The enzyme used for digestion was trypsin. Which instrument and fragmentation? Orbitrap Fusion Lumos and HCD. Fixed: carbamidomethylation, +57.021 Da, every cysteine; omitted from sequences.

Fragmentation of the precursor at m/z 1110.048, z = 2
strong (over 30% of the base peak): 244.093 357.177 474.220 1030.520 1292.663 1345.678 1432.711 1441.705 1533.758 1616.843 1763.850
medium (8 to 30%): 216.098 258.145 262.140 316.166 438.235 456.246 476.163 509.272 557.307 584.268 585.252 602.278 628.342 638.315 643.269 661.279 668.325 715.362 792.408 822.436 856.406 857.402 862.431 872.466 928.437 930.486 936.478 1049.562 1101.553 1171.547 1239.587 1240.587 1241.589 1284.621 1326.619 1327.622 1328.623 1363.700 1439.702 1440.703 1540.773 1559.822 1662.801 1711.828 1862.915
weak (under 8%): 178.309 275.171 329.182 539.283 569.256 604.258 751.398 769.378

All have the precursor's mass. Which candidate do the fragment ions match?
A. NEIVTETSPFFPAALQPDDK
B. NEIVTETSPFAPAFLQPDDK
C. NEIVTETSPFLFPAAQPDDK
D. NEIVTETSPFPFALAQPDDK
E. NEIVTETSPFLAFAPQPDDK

Candidate B, NEIVTETSPFAPAFLQPDDK.

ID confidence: 0.99
Interpreted peaks:
216.098: a2
244.093: b2
262.140: y2
316.166: internal PFA
329.182: a3
357.177: b3
438.235: b4-H2O
456.246: b4
474.220: y4
539.283: b5-H2O
557.307: internal PAFLQ
584.268: y5-H2O
585.252: y5-NH3
602.278: y5
668.325: b6-H2O
715.362: y6
769.378: b7-H2O
856.406: b8-H2O
862.431: y7
1030.520: y9
1101.553: y10
1345.678: y12
1432.711: y13
1533.758: y14
1662.801: y15
1763.850: y16
1862.915: y17